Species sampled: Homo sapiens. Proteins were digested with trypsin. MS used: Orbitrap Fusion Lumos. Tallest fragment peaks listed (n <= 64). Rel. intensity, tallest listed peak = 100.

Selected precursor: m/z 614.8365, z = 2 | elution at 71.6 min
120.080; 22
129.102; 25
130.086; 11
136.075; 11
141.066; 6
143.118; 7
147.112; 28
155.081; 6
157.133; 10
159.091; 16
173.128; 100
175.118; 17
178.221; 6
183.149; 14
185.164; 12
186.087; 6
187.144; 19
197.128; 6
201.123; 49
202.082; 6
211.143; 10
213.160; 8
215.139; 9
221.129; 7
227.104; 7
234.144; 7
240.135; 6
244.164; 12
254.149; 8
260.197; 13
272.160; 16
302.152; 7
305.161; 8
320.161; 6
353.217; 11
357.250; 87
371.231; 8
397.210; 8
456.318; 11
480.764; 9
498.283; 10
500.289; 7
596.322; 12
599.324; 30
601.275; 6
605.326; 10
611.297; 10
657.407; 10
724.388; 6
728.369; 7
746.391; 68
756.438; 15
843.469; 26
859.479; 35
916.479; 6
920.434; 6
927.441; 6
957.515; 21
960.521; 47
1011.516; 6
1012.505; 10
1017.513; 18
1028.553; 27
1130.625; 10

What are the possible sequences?
SLANSGGWVPIK
Confidence in the match: secure

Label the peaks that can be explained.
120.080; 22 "?"
129.102; 25 "y1-H2O"
130.086; 11 "y1-NH3"
136.075; 11 "?"
141.066; 6 "?"
143.118; 7 "?"
147.112; 28 "y1"
155.081; 6 "?"
157.133; 10 "?"
159.091; 16 "imm W"
173.128; 100 "a2"
175.118; 17 "?"
178.221; 6 "?"
183.149; 14 "int(PI-CO)"
185.164; 12 "?"
186.087; 6 "int(AN)"
187.144; 19 "?"
197.128; 6 "int(VP)"
201.123; 49 "b2"
202.082; 6 "int(NS)"
211.143; 10 "int(PI)"
213.160; 8 "?"
215.139; 9 "?"
221.129; 7 "?"
227.104; 7 "?"
234.144; 7 "?"
240.135; 6 "?"
244.164; 12 "a3"
254.149; 8 "b3-H2O"
260.197; 13 "y2"
272.160; 16 "b3"
302.152; 7 "?"
305.161; 8 "?"
320.161; 6 "?"
353.217; 11 "?"
357.250; 87 "y3"
371.231; 8 "?"
397.210; 8 "?"
456.318; 11 "y4"
480.764; 9 "?"
498.283; 10 "?"
500.289; 7 "?"
596.322; 12 "?"
599.324; 30 "?"
601.275; 6 "?"
605.326; 10 "?"
611.297; 10 "?"
657.407; 10 "?"
724.388; 6 "?"
728.369; 7 "?"
746.391; 68 "?"
756.438; 15 "y7"
843.469; 26 "y8"
859.479; 35 "?"
916.479; 6 "?"
920.434; 6 "?"
927.441; 6 "?"
957.515; 21 "y9"
960.521; 47 "?"
1011.516; 6 "y10-NH3"
1012.505; 10 "?"
1017.513; 18 "?"
1028.553; 27 "y10"
1130.625; 10 "?"
Probably co-isolated: VGITLFTVSHR/2 at m/z 615.35, with y1 175.12, b4 371.23, y5 599.32, y6 746.39, y7 859.48, y8 960.52, y10 1130.63